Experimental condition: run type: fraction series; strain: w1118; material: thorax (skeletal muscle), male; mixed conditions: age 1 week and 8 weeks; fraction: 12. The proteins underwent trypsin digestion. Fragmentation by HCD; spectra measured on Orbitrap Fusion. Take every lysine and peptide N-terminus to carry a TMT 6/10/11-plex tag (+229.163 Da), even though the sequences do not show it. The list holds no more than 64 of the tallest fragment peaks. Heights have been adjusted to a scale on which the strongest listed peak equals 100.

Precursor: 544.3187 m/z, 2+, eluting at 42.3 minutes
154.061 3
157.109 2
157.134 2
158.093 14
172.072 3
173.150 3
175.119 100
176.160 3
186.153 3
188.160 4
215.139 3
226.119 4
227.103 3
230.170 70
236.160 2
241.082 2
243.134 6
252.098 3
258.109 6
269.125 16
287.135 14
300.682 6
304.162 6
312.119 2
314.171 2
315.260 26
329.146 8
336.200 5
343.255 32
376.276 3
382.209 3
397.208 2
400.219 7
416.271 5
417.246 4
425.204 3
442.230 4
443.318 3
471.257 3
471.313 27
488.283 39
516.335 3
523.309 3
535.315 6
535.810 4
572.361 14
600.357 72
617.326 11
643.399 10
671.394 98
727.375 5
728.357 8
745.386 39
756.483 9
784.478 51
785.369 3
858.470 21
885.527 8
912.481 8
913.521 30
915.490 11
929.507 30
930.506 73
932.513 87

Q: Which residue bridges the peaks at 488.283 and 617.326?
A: The spacing of 129.043 matches glutamate (E), whose residue mass is 129.043.

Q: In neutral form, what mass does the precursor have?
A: 1086.623 Da [(m/z − 1.00728) × 2].

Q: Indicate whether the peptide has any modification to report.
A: Negative.

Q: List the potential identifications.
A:
  IQEALER (99%)

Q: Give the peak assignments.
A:
mz,ion
157.109,y1-H2O
158.093,y1-NH3
175.119,y1
215.139,int(LE-CO)
230.170,cleaved tag
243.134,int(LE)
258.109,int(QE)
287.135,y2-NH3
304.162,y2
314.171,int(EAL)
315.260,a1
329.146,int(QEA)
343.255,b1
400.219,y3-NH3
417.246,y3
442.230,int(QEAL)
443.318,a2
471.257,y4-NH3
471.313,b2
488.283,y4
535.315,precursor-H2O++
535.810,precursor-NH3++
572.361,a3
600.357,b3
617.326,y5
643.399,a4
671.394,b4
727.375,y6-H2O
728.357,y6-NH3
745.386,y6
756.483,a5
784.478,b5
885.527,a6
913.521,b6

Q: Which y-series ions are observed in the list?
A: y1, y2, y3, y4, y5 and y6.